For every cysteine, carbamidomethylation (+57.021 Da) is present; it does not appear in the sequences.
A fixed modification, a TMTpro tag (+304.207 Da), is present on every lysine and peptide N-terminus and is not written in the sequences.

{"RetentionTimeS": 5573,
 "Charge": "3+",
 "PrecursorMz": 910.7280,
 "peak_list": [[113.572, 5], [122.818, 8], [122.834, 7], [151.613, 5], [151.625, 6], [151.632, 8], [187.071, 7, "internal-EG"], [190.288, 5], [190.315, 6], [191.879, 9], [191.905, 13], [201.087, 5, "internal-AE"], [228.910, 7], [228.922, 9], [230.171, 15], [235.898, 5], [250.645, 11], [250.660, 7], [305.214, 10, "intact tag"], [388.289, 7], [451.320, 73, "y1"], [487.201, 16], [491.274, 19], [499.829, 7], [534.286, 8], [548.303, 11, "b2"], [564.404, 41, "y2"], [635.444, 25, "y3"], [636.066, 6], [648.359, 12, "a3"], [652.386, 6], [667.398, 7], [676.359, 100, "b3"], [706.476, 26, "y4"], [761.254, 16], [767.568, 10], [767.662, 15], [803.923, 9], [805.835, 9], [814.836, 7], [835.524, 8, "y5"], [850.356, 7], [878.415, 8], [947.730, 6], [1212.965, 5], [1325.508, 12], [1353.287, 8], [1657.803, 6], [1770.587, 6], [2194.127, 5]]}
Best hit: DQQPS(+79.97)GS(+79.97)EGEDDDAEAALK
Assignment confidence: high, 90%
Matched intensity: 49%
Backbone bonds with an ion: 7 of 18
Protein: THUMP domain-containing protein 1 (Thumpd1, Q99J36)
Residues: 82-100
Protein's organism: Mus musculus
Measured neutral mass: 2729.162 Da
Order not shown by the fragments: D1-Q2, P4-A14

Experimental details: Sample: Mus musculus. Whole brains snap-frozen, trypsin-digested, fractionated by solid-phase extraction; phosphopeptides enriched by site-specific antibody immunoaffinity (protein A beads); LC-MS/MS on Orbitrap Fusion. The sample: material: whole brain; time: postnatal day 21; extract: phosphopeptide immunoaffinity enrichment. Cleavage enzyme: trypsin. The instrument was Orbitrap Fusion, and the fragmentation method was HCD.